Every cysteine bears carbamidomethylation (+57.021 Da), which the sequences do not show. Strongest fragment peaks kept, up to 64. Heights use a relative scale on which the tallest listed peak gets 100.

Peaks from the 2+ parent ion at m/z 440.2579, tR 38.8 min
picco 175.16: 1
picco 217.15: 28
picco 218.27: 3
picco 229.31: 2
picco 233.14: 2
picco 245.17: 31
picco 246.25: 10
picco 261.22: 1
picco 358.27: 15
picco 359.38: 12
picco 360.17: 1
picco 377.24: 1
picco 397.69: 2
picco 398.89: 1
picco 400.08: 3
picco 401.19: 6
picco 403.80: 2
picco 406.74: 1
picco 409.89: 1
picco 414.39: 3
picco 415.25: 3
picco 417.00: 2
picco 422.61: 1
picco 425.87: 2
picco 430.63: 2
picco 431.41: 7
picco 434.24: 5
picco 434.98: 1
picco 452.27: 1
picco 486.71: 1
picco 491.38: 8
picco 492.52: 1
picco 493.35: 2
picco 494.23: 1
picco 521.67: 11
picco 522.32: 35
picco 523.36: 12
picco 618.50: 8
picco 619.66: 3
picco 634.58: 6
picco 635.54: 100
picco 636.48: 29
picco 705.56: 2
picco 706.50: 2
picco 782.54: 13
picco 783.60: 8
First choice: PFLYLAR (90%)
Mods: none
Calculated monoisotopic mass: 878.5014 Da
Mass error: -0.2 ppm
Intensity explained: 78%
Neutral mass: 878.501 Da
Residues the ladder does not order: none
Peaks accounted for: a2 217.15; b2 245.17; b3 358.27; precursor-H2O^2 431.41; b4 521.67; y4 522.32; y4 iso1 523.36; y5-NH3 618.50; y5-NH3 iso1 619.66; b5 634.58; y5 635.54; y5 iso1 636.48; b6 705.56; y6 782.54; y6 iso1 783.60

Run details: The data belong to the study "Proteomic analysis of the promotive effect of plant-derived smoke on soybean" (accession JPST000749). Sample details: organism: Glycine max (soybean). The protease used was trypsin. Acquired on LTQ Orbitrap. Fragment m/z values are accurate only to about 0.5.